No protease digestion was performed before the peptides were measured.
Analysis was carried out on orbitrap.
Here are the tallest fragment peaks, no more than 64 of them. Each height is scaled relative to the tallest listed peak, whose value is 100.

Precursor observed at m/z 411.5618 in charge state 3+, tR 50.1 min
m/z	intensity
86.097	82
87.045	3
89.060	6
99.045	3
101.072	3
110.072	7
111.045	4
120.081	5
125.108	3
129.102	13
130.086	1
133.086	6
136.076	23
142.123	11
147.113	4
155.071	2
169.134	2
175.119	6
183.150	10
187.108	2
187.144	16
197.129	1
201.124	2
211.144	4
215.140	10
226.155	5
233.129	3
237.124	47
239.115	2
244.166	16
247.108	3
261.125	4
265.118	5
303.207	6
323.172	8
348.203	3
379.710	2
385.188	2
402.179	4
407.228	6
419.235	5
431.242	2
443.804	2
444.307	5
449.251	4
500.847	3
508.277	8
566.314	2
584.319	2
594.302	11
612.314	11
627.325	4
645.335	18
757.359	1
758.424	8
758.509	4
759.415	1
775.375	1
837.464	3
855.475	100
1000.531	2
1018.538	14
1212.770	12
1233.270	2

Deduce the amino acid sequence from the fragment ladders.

The precursor m/z of 411.5618 at charge 3+ translates to a neutral mass of 1231.664 Da.

We read the y series from the C-terminus, starting from water plus a proton (19.018):
y1 147.113: +128.095 = K
y2 244.166: +97.053 = P
y3 407.228: +163.062 = Y
y4 508.277: +101.049 = T
y5 645.335: +137.058 = H
y6 758.424: +113.089 = L/I
y7 855.475: +97.051 = P
y8 1018.538: +163.063 = Y
The whole peptide (MH+) lies 214.13 above the last y ion, matching perhaps L/I + T (order unknown)

Together the steps give [214.13]YPLHTYPK, with each open stretch written as its mass. Any L could be I.

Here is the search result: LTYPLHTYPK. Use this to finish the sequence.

Gap 214.13 -> LT (214.132)
The whole peptide comes to 1231.660 Da, against 1231.664 measured.

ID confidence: very strong
Assignments: 86.097 [Imm-L/I], 110.072 [Imm-H], 129.102 [y1-18], 130.086 [y1-17], 136.076 [Imm-Y], 147.113 [y1], 183.150 [int(PL-28)], 187.144 [a2], 197.129 [b2-18], 211.144 [int(PL)], 215.140 [b2], 226.155 [y2-18], 233.129 [int(YP-28)], 237.124 [int(TY-28)], 239.115 [int(HT)], 244.166 [y2], 247.108 [int(TY-18)], 261.125 [int(YP)], 265.118 [int(TY)], 323.172 [y5^2], 348.203 [int(PLH)], 379.710 [y6^2], 402.179 [int(HTY)], 407.228 [y3], 419.235 [y7-18^2], 449.251 [int(PLHT)], 508.277 [y4], 612.314 [int(PLHTY)], 627.325 [y5-18], 645.335 [y5], 758.424 [y6], 837.464 [y7-18], 855.475 [y7], 1000.531 [y8-18], 1018.538 [y8]